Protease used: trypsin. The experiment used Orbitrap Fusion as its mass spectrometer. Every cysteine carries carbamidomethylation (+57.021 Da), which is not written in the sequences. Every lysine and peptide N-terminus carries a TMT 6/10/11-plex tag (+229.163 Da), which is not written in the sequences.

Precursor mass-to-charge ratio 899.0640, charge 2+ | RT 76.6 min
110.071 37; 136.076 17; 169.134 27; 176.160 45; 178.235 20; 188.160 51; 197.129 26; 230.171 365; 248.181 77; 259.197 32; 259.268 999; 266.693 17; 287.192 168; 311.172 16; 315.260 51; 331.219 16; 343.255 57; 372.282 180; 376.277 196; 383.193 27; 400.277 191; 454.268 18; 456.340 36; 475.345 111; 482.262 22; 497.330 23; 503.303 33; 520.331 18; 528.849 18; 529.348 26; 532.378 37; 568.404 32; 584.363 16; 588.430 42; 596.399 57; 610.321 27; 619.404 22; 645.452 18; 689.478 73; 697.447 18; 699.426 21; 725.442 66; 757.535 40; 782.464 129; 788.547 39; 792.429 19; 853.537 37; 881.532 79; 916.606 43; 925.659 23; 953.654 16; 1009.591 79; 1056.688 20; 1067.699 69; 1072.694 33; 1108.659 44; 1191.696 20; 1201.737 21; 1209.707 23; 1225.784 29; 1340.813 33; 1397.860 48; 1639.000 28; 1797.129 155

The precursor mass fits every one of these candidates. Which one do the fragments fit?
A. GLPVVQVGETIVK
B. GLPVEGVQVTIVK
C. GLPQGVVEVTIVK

B fits best. Matched b and y ion counts: 13 for A, 19 for B and 13 for C.

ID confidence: 99%
Explained peaks: tag ion at 230.171 | a1 at 259.197 | b1 at 287.192 | a2 at 372.282 | y1 at 376.277 | int PVEG at 383.193 | b2 at 400.277 | y2 at 475.345 | int PVEGV at 482.262 | b3 at 497.330 | a4 at 568.404 | y3 at 588.430 | b4 at 596.399 | int PVEGVQ at 610.321 | y4 at 689.478 | a5 at 697.447 | b5 at 725.442 | b6 at 782.464 | y5 at 788.547 | a7 at 853.537 | b7 at 881.532 | y6 at 916.606 | b8 at 1009.591 | y8 at 1072.694 | b9 at 1108.659 | b10-H2O at 1191.696 | y9 at 1201.737 | b10 at 1209.707 | y11 at 1397.860 | parent at 1797.129